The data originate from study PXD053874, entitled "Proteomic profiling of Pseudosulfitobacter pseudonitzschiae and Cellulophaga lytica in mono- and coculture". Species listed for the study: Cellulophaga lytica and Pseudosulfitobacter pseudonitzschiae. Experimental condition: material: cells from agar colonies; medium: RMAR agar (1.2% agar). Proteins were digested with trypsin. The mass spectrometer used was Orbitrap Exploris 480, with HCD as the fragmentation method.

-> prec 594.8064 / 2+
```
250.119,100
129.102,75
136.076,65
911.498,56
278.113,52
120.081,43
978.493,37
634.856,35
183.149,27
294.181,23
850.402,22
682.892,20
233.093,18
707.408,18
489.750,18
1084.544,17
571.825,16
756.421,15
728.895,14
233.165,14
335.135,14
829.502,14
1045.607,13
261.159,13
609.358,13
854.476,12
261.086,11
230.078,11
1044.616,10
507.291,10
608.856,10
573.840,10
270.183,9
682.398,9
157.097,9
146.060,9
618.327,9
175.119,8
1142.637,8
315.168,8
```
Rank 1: NYGFSLNVKF
Estimated probability: 99%
Theoretical neutral mass: 1187.5975 Da
Explained intensity: 46%
Protein: TonB-dependent receptor plug (Celly_2339, F0RGV4)
Location: 1026-1035
Species: Cellulophaga lytica
Observed mass: 1187.598 Da
Fragment annotation:
immonium F	120.081
immonium Y	136.076
a2	250.119
b2-NH3	261.086
b2	278.113
y2	294.181
internal SLN	315.168
b3	335.135
y4	507.291
y6	707.408
y7	854.476
y8	911.498